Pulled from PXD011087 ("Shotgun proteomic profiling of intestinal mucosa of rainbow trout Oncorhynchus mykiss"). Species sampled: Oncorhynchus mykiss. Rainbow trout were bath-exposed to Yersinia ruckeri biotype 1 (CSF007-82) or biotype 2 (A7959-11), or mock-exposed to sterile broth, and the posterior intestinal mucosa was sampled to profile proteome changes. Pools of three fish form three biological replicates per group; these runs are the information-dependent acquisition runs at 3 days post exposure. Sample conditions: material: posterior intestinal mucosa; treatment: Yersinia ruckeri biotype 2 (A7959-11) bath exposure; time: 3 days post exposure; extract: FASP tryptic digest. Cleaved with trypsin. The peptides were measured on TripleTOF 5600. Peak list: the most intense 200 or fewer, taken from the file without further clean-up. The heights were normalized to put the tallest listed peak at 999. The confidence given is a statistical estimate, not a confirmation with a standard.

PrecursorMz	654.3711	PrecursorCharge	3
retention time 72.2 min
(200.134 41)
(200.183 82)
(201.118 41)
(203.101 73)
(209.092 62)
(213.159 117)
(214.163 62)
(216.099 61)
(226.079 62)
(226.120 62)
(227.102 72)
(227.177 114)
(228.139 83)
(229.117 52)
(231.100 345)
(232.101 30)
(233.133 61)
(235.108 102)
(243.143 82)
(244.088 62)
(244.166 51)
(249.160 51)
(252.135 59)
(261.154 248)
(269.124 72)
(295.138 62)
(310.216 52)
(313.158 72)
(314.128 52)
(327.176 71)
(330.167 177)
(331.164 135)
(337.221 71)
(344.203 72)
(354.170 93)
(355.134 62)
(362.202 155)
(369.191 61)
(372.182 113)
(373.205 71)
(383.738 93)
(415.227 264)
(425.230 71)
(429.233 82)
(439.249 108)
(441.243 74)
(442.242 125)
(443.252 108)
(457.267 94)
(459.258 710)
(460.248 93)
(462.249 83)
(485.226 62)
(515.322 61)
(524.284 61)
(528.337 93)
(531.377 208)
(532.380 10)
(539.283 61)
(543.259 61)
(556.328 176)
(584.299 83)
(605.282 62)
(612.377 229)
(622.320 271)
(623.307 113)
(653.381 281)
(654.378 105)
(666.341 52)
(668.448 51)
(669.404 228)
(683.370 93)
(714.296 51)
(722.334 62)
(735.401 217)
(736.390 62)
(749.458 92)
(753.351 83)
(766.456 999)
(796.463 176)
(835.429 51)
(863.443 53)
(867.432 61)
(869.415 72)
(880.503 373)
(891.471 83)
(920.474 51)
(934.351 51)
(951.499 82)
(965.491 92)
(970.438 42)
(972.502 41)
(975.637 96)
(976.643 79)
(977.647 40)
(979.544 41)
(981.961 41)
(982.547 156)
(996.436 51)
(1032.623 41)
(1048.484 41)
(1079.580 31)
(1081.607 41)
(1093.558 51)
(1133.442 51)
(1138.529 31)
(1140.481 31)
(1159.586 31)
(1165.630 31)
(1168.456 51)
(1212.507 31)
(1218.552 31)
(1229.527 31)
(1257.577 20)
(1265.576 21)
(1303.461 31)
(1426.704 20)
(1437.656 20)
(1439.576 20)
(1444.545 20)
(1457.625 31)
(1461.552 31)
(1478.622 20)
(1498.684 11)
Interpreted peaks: 515.32 (y4), 612.38 (y5), 669.40 (y6), 766.46 (y7), 383.74 (y7(2+)), 880.50 (y8), 1165.63 (y10), 213.16 (b2), 683.37 (b6), 796.46 (b7), 982.55 (b8), 1081.61 (b9), 666.34 (b6-NH3), 965.49 (b8-NH3), 252.14 (internal PGP), 269.12 (internal NPG), 543.26 (internal ENLW)
Candidate sequences:
1. IVVQENLWVNPGPINLR | 99%
PTMs: none
Elemental formula: C90H145N25O24
Calculated monoisotopic mass: 1960.0894 Da
Mass error: +1.0 ppm
Intensity explained: 25%
Backbone bonds with an ion: 9 of 16
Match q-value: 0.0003
Measured neutral mass: 1960.091 Da
Residues whose order the peaks leave open: I1-V2, V3-N6, I14-R17